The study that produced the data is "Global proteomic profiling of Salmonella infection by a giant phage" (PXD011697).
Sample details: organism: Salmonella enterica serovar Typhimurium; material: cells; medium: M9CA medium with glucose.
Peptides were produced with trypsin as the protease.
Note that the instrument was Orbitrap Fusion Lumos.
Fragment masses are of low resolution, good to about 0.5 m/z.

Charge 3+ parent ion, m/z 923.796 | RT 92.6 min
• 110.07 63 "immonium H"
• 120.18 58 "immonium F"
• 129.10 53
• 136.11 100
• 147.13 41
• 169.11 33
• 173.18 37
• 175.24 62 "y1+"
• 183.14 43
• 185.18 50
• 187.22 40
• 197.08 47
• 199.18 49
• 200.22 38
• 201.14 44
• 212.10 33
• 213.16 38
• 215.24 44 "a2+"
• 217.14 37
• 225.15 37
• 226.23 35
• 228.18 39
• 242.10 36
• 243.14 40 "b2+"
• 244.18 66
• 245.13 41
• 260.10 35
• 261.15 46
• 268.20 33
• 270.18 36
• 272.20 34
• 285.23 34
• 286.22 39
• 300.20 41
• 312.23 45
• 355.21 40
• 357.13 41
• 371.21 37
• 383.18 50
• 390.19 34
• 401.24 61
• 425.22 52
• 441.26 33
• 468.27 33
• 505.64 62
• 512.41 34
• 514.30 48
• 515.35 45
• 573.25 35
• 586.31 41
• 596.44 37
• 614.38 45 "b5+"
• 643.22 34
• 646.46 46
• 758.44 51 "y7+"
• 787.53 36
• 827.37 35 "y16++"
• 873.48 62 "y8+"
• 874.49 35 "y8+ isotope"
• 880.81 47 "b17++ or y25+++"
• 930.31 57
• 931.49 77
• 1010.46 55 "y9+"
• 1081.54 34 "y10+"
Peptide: ELSHFANGFLIGSALMAHDDLNAAVR
ID confidence: 90%
Share of listed intensity explained: 22%; Backbone bonds with an ion: 8 of 25; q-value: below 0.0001; Stretches of unproven order: E1-L2, S3-F5, A6-L10, I11-M16, D20-V25